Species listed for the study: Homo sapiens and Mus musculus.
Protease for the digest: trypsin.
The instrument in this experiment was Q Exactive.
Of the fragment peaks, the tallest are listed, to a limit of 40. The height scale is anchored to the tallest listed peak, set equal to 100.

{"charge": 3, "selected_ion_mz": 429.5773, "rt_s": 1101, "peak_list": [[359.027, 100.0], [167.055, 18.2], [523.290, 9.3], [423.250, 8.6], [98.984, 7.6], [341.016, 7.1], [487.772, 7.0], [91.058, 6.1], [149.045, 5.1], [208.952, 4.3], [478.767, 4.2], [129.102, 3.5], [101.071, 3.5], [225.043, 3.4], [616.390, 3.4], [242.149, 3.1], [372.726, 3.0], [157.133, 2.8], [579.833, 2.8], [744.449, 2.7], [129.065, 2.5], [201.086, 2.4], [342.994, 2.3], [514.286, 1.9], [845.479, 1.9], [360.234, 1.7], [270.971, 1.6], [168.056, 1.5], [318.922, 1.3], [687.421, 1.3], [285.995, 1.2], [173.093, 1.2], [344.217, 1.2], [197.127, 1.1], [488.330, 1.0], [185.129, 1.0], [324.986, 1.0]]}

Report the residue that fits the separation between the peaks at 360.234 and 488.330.
They sit 128.096 apart, and that matches lysine (K) (residue mass 128.095).

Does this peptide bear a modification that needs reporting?
Modifications to report: none.

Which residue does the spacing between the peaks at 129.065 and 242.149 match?
The spacing comes out at 113.084. That corresponds to leucine or isoleucine (L/I), residue mass 113.084.

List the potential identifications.
GALAETGAGAKKGR
Estimated confidence: secure
Not ruled out: none

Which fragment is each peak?
360.23 (y3+); 488.33 (y4+); 616.39 (y6+); 687.42 (y7+); 344.22 (y7++); 744.45 (y8+); 372.73 (y8++); 423.25 (y9++); 487.77 (y10++); 523.29 (y11++); 579.83 (y12++); 129.07 (b2+); 242.15 (b3+); 478.77 (y10-H2O++); 514.29 (y11-H2O++); 101.07 (a2+)

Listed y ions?
y3, y4, y6, y7, y8, y9, y10, y11 and y12.

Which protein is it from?
Small ribosomal subunit protein uS5m (MRPS5, P82675, Homo sapiens), residues 101 to 114.